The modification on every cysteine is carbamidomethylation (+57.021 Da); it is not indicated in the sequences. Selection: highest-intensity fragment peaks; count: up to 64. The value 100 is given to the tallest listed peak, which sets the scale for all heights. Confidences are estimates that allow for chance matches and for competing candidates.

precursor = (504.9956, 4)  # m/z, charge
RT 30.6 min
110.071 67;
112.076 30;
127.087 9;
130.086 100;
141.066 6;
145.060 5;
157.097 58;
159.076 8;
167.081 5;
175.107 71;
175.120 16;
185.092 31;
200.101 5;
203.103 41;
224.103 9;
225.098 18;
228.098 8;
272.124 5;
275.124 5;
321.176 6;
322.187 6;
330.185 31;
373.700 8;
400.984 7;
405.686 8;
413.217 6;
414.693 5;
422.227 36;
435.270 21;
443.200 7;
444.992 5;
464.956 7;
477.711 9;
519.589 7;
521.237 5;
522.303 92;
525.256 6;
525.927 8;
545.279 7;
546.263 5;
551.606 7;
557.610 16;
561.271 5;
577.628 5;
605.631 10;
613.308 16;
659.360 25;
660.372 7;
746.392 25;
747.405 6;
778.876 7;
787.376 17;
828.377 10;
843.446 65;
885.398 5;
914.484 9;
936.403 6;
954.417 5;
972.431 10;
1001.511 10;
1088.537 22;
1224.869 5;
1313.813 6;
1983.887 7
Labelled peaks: 522.303 (y4), 175.107 (a2), 110.071 (imm(H)), 843.446 (y7), 203.103 (b2), 422.227 (y7 2+), 185.092 (b2-H2O), 330.185 (y5 2+), 746.392 (y6), 659.360 (y5), 1088.537 (y10), 435.270 (y3), 225.098 (internal-HS), 787.376 (y14 2+), 613.308 (y11 2+), 175.120 (y1), 557.610 (y15 3+), 1001.511 (y9), 605.631 (y17 3+), 914.484 (y8), 159.076 (internal-SA), 373.700 (y6 2+), 778.876 (y14-NH3 2+), 525.256 (y14 3+), 322.187 (y2), 141.066 (internal-SA-H2O), 321.176 (y5-H2O 2+), 413.217 (y7-H2O 2+), 272.124 (b3-H2O), 145.060 (internal-SG), 275.124 (internal-HH)
Peptide call: TTSGPPNHHSSAPSHSLFR
Probability: 0.99
Modifications: none
Chemical formula: C86H129N29O28
Calculated mass: 2015.9562 Da
Precursor mass error: -1.4 ppm
Matched intensity: 64%
Cleavages seen: 14 of 18

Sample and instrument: This sample is of Homo sapiens origin. Proteolysis was carried out with trypsin. The spectra were recorded with HCD fragmentation.